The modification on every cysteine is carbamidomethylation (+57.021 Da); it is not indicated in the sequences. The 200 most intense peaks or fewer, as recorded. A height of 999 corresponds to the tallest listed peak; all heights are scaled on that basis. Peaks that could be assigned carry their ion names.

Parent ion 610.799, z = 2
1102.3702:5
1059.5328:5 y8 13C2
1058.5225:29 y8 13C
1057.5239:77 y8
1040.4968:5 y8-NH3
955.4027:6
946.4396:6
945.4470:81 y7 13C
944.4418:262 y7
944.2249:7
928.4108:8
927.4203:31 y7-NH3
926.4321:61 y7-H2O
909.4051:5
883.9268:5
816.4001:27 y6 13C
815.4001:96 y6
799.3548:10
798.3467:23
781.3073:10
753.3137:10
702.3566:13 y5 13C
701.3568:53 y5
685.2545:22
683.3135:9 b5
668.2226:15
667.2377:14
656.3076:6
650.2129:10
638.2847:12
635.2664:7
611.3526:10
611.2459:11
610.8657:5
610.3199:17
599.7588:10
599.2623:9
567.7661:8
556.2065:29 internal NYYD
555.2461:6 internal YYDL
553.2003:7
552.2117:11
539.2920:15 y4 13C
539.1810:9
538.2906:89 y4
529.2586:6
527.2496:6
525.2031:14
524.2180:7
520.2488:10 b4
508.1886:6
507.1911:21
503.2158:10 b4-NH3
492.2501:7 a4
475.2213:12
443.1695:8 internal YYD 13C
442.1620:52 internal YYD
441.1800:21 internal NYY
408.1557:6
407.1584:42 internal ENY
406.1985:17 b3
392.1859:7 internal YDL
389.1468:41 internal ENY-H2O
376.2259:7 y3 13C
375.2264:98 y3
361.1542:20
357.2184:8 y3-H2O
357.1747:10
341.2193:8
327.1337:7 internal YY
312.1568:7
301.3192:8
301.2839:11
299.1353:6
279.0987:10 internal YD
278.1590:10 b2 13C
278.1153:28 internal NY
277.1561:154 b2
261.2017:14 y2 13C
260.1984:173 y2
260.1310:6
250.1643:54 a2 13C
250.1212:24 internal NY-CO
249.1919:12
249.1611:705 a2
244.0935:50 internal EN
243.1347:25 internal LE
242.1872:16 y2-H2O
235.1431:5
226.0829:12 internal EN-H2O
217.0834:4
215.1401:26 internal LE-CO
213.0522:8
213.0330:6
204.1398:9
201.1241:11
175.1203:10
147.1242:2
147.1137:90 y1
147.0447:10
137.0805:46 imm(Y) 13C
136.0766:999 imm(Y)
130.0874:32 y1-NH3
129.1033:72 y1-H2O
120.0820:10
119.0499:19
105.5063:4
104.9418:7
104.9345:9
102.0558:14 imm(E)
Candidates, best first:
- YLENYYDLK (high)
PTMs: none
Cleavages seen: 8 of 8

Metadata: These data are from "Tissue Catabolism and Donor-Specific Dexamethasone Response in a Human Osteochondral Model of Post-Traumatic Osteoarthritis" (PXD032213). The sample was prepared from Homo sapiens. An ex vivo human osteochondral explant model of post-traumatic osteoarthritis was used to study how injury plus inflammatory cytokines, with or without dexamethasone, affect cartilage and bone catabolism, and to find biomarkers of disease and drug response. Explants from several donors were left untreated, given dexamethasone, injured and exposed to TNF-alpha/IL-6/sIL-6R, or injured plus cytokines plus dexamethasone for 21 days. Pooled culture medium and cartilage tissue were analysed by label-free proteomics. Sample conditions: material: explant culture medium; clinical group: normal (Collins grade 0-1); treatment: mechanical injury + TNF-alpha/IL-6/sIL-6R; dose: 60% strain impact; 25 ng/mL TNF-alpha + 50 ng/mL IL-6 + 250 ng/mL sIL-6R; time: pooled medium days 3-21; medium: low-glucose phenol red-free DMEM. Proteins were subjected to digestion with trypsin. Mass spectrometer: Q Exactive HF-X. Fragmentation method: HCD.